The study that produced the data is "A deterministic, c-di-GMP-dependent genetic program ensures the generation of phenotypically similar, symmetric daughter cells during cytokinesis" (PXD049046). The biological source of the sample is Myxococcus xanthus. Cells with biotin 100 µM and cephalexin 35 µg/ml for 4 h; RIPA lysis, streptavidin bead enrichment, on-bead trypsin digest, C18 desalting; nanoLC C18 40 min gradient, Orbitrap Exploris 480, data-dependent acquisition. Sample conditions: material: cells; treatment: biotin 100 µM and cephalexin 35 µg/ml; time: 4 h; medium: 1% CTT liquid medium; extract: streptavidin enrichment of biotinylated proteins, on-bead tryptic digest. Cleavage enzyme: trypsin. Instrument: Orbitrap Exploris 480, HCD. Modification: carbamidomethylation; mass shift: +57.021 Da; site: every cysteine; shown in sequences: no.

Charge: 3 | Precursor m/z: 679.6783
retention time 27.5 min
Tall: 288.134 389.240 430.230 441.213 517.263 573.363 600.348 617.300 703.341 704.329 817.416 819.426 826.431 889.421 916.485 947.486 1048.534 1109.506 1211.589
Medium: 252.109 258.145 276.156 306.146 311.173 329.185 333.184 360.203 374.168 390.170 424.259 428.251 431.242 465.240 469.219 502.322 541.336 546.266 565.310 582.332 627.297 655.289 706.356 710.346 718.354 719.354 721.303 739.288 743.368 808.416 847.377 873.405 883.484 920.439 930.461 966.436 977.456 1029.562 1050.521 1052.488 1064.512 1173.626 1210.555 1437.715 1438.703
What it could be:
#1 LLTTGNPEYTQDMALLEK (confidence 99%)
Molecular formula: C89H145N21O31S | Precursor mass error: -0.3 ppm | Explained intensity: 31% | Bonds covered: 9 of 17 | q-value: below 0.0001 | Protein: Biotin synthase (bioB, Q1DCV9) | Precursor neutral mass: 2036.013 Da | Residues whose order the peaks leave open: L1-N6, P7-E8, D12-M13, E17-K18
Peak identities: {"y2-18": 258.145, "y2": 276.156, "internal TTGN": 374.168, "y3": 389.240, "y8-18^2+": 465.240, "y4": 502.322, "y5": 573.363, "b6-18": 582.332, "y12-18^2+": 710.346, "y12^2+": 719.354, "b8-18": 808.416, "y7": 819.426, "b8": 826.431, "y8-17": 930.461, "y8": 947.486, "y9": 1048.534, "y10": 1211.589, "y12": 1437.715}
Likely interfering peptide: FTGYWWSPDAK, 2+, precursor 679.32. Ions: b3 306.146, y4 430.230, y5 517.263, b5 655.289, y6 703.341, y7 889.421, y8 1052.488, y9 1109.506, y10 1210.555